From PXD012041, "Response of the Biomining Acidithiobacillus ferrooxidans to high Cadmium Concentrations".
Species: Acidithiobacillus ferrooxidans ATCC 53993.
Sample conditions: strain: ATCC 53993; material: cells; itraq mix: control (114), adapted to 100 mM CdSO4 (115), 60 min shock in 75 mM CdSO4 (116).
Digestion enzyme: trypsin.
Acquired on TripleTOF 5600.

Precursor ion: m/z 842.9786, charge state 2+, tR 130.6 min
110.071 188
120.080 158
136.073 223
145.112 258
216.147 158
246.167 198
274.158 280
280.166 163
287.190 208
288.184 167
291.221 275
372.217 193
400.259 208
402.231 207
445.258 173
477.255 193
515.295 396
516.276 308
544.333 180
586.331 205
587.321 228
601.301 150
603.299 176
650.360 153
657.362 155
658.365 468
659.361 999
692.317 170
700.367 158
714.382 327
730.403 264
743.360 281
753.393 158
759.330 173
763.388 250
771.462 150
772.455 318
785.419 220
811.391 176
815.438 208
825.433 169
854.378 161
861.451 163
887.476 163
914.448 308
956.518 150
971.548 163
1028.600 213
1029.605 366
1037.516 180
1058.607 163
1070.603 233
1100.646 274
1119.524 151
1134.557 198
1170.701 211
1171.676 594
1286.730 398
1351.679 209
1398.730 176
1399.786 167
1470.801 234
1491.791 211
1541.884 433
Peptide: (itraq4)-AAIDAAGAEIVTVALR
Match probability: 90%
Mods: an iTRAQ 4-plex tag on the N-terminus; Formula: C71[13C]3H129N20[15N]O23; Protein: Thiazole synthase (thiG, B5ENK9); Species: Acidithiobacillus ferrooxidans; Precursor neutral mass: 1683.943 Da; Residues whose order the peaks leave open: A2-I3, I10-R16
Assigned peaks: b1 216.147 | b3 400.259 | b4 515.295 | b5 586.331 | b6 657.362 | b7 714.382 | b8 785.419 | b9 914.448 | y10 1028.600 | y12 1170.701